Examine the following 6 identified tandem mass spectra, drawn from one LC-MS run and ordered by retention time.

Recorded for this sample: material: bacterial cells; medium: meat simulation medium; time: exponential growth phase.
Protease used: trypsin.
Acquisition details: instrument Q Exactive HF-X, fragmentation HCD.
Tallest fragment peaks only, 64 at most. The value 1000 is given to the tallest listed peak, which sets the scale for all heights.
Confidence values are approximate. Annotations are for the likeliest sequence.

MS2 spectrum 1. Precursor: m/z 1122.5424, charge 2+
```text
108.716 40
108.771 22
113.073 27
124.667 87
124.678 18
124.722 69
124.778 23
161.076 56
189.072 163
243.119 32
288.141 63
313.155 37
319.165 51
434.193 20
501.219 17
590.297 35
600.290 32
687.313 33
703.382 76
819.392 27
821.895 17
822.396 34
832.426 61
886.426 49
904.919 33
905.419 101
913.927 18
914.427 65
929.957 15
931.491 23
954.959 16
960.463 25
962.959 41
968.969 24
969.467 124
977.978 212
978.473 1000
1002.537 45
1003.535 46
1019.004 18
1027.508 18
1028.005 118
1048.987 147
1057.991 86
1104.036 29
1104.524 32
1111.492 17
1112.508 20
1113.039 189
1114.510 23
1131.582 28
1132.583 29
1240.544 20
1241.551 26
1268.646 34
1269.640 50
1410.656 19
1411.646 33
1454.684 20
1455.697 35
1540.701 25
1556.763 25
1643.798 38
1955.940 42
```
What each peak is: y19²⁺ iso1 978.473, y19²⁺ 977.978, precursor-NH3²⁺ 1113.039, b2 189.072, y19-NH3²⁺ 969.467, y20²⁺ iso1 1028.005, y6 703.382, b3 288.141, y7 832.426, a2 161.076, y3 319.165, y11 iso1 1269.640, y9 iso1 1003.535, y9 1002.537, int PSGA 313.155, y13 iso1 1455.697, y5 590.297, y11 1268.646, y15²⁺ iso1 822.396, b8 687.313, b7 600.290, y10 iso1 1132.583, y10 1131.582, b13 iso1 1241.551, y19-H2O²⁺ 968.969, y8 931.491, y4 434.193, b13 1240.544, y13 1454.684, b15 1410.656, y20²⁺ 1027.508, y20-NH3²⁺ 1019.004, b12 1111.492, y15²⁺ 821.895
Suggested sequence: GMVPSGASTGEHEAVELRDGDK isolated at M+2
Probability: 0.99
Theoretical neutral mass: 2241.0332 Da
Observed mass: 2243.070 Da (M+2 peak)

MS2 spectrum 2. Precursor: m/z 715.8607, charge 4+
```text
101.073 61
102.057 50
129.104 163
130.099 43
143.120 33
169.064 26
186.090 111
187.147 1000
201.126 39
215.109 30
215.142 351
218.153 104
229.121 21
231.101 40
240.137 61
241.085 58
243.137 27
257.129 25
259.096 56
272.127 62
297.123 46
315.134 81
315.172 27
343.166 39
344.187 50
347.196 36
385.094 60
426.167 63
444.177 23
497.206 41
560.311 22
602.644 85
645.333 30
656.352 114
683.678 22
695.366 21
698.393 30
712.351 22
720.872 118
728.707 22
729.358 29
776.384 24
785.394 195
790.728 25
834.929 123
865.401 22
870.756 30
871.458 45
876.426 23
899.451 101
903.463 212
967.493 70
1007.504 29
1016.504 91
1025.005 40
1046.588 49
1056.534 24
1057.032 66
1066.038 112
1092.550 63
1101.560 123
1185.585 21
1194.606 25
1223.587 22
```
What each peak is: a2 187.147, b2 215.142, y15²⁺ 785.394, y16²⁺ 834.929, y21²⁺ 1101.560, y14²⁺ 720.872, y13²⁺ 656.352, y20²⁺ 1066.038, int GQ 186.090, y2 218.153, y17²⁺ 899.451, y19²⁺ 1016.504, int EGQ 315.134, y10-NH3 967.493, y20-H2O²⁺ 1057.032, y21-H2O²⁺ 1092.550, Imm-Q 101.073, int EE-H2O 241.085, int EE 259.096, b3 344.187, Imm-E 102.057, int EGQ-H2O 297.123, int EE-CO 231.101, int NVE 343.166, y2-NH3 201.126, y3 347.196, b7 729.358, y19-H2O²⁺ 1007.504, int LE 243.137, int GQA 257.129, y15-H2O²⁺ 776.384, int EEGQ 444.177, y5 560.311, y23-NH3²⁺ 1185.585, int EV 229.121
Suggested sequence: TLEEGQAVSFEVEEGNRGPQAANVEKA isolated at M+1
Probability: 0.99
Theoretical neutral mass: 2858.3682 Da
Observed mass: 2859.414 Da (M+1 peak)

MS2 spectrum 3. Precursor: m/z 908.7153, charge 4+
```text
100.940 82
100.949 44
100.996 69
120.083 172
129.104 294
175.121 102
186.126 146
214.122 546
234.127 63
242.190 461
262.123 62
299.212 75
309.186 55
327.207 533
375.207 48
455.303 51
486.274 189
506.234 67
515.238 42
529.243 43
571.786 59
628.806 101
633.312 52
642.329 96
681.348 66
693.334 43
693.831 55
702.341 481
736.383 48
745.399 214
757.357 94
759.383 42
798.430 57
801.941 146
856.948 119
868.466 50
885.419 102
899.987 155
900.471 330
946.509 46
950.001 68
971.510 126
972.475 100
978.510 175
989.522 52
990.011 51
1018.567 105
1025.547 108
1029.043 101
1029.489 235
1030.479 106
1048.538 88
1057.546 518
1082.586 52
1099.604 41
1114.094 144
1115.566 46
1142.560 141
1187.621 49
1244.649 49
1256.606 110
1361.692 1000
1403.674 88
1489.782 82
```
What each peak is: y23²⁺ 1057.546, b12²⁺ 702.341, y19²⁺ 900.471, y1-H2O 129.104, y5 486.274, y21²⁺ 978.510, Imm-F 120.083, y24²⁺ 1114.094, b10 1142.560, y10 971.510, y18²⁺ 856.948, b11 1256.606, y23-CH4SO²⁺ 1025.547, b7 885.419, b11²⁺ 628.806, y22²⁺ 1029.043, b5 642.329, b6 757.357, b12 1403.674, y23-H2O²⁺ 1048.538, int LKG 299.212, y20²⁺ 950.001, b9-H2O²⁺ 506.234, b10²⁺ 571.786, b12-NH3²⁺ 693.831, y11-NH3 1082.586, y6 633.312, y19-CH4SO²⁺ 868.466, y25²⁺ 1187.621, y26²⁺ 1244.649, int INF 375.207, y21-CH4SO²⁺ 946.509, b4 529.243, b12-H2O²⁺ 693.334, b9²⁺ 515.238, y11 1099.604
Suggested sequence: RNEELDQSGINFIGTGVSGGEEGALKGPAIM(+15.99)PGGQK isolated at M+2
Probability: 0.90
Theoretical neutral mass: 3628.7791 Da
Observed mass: 3630.832 Da (M+2 peak)

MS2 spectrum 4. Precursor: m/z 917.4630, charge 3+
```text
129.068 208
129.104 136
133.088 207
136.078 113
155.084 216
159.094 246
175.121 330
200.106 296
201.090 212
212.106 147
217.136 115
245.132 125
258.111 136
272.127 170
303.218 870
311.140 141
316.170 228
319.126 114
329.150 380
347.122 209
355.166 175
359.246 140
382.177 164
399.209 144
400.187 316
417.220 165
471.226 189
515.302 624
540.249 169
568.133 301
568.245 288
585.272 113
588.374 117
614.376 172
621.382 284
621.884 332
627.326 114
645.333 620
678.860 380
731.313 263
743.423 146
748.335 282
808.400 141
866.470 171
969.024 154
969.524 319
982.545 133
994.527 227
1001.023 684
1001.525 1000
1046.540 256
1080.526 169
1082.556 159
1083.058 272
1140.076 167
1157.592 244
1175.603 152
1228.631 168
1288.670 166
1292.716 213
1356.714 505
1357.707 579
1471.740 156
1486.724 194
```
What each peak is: y18²⁺ iso1 1001.525, y2 303.218, y18²⁺ 1001.023, y4 515.302, int PFATID 645.333, y12 iso1 1357.707, y12 1356.714, b4 329.150, y12²⁺ 678.860, y1 175.121, y18-CH4SO²⁺ iso1 969.524, b5 400.187, b3 200.106, b7-NH3 568.245, b8 748.335, y19²⁺ iso1 1083.058, b8-NH3 731.313, y9 1046.540, int PFA 316.170, y12-CH4SO 1292.716, int AE 201.090, b2 129.068, b6 471.226, y5 614.376, int AEA 272.127, int PFAT 417.220, b5-H2O 382.177, y19²⁺ 1082.556, y13 1471.740, y18-CH4SO²⁺ 969.024, int PN 212.106, b4-H2O 311.140, int GAE 258.111, y9-CH4SO 982.545, int PF 245.132, int PF-CO 217.136, b7 585.272, Imm-Y 136.078
Suggested sequence: AGAEAANYPFATIDPNVGM(+15.99)VEVPDKR isolated at M+2
Probability: 0.99
Theoretical neutral mass: 2747.3225 Da
Observed mass: 2749.367 Da (M+2 peak)

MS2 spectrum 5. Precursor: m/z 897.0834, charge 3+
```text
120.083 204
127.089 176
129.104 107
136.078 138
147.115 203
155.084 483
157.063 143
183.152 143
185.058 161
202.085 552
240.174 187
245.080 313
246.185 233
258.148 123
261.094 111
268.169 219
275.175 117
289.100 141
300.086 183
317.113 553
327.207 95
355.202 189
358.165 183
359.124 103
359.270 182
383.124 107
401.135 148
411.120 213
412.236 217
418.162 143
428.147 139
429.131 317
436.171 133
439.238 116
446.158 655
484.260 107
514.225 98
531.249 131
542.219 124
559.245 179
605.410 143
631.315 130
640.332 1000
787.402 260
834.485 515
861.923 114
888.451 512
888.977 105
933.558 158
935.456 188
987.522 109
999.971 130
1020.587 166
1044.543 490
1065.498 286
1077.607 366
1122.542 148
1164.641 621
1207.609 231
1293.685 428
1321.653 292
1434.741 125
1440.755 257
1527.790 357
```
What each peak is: y5 640.332, b4 446.158, b3 317.113, b2 202.085, y7 888.451, y9 1044.543, b4-NH3 429.131, int DE 245.080, y11 1321.653, y17²⁺ 1065.498, y6 787.402, y10 1207.609, y3 412.236, Imm-F 120.083, y1 147.115, y15²⁺ 935.456, b3-NH3 300.086, int DEI 358.165, b5 559.245, b2-NH3 185.058, a4 418.162, int C(+57.02)Q 289.100, b4-H2O 428.147, Imm-Y 136.078, int FC(+57.02)Q 436.171, a5 531.249, y16²⁺ 999.971, y12 1434.741, b5-NH3 542.219, y2-NH3 258.148, y2 275.175, y14²⁺ 861.923, int ME 261.094, y8 987.522, y1-H2O 129.104, int NDE 359.124
Suggested sequence: SNDEIMEFC(+57.02)QLNYGVTFPMHQK isolated at M+1
Probability: 0.99
Theoretical neutral mass: 2687.1818 Da
Observed mass: 2688.228 Da (M+1 peak)

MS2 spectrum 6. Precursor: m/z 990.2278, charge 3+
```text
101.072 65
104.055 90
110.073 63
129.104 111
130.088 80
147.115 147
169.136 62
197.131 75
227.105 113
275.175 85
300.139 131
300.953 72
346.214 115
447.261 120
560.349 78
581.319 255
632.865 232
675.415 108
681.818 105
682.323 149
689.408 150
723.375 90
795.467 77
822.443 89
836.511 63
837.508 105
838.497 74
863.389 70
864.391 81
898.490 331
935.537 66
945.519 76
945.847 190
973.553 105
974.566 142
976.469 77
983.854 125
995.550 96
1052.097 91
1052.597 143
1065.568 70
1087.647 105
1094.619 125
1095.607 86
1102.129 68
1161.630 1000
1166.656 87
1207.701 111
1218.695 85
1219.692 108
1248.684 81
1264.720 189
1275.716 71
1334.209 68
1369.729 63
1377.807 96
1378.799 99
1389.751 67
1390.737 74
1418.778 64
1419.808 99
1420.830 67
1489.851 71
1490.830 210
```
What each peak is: y10 1161.630, b8 898.490, y10²⁺ 581.319, b12²⁺ 632.865, b12 1264.720, b13²⁺ 689.408, y1 147.115, b10 1094.619, int PE 227.105, b11 1207.701, y1-H2O 129.104, b13 iso1 1378.799, b9 995.550, b13 1377.807, y6 723.375, y7 822.443, y1-NH3 130.088, int VP 197.131, y12 1389.751, y8 935.537, y26-NH3²⁺ 1418.778, Imm-H 110.073, int VP-CO 169.136
Suggested sequence: LNTYLHGVPVIGLVTDIPEIVNEYGIK isolated at M+2
Probability: 0.90
Theoretical neutral mass: 2965.6165 Da
Observed mass: 2967.662 Da (M+2 peak)